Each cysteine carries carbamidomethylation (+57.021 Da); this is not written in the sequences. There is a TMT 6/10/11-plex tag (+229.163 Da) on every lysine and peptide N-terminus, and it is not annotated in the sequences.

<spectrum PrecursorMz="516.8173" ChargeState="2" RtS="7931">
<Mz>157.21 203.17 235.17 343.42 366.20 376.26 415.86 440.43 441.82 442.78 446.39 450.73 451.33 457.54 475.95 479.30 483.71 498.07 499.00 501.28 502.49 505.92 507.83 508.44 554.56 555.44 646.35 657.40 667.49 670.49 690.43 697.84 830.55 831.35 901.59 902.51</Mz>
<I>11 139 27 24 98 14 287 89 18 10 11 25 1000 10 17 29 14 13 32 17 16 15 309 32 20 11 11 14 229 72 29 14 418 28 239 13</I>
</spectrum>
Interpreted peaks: y2 +AI 203.17, y3 +Y 366.20, y4 +I 479.30, y6 +PN 690.43, b1 +I 343.42, b2 +P 440.43, b3 +N 554.56, b4 +I 667.49, b5 +Y 830.55, b6 +A 901.59, precursor-H2O²⁺ 507.83, b5 isotope 831.35, b6 isotope 902.51
ID: IPNIYAI
ID confidence: firm, 99%
Modified residues: only the fixed ones
Precursor error: -1.7 ppm
Share of listed intensity explained: 50%
Bonds covered: 6 of 6
Source protein: Dihydrolipoyl dehydrogenase, mitochondrial (Dld, O08749)
Taxon: Mus musculus
Observed mass: 1031.620 Da
Cleavage: one end was not made by the enzyme

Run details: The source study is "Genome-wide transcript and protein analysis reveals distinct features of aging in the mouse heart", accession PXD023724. Species: Mus musculus. Whole hearts lysed in SDS buffer, reduced/alkylated, methanol/chloroform precipitated, Lys-C/trypsin digested, TMT 10-plex labelled, basic reversed-phase fractionated into 24 fractions, LC-MS/MS on Orbitrap Fusion. Conditions of this sample: strain: Diversity Outbred; material: heart; mixed in run: 10 mice of ages 6, 12 and 18 months, both sexes. Peptides were generated by digestion with trypsin. The instrument in this experiment was Orbitrap Fusion; ions were fragmented by CID. Expect fragment mass errors of up to 0.5 m/z.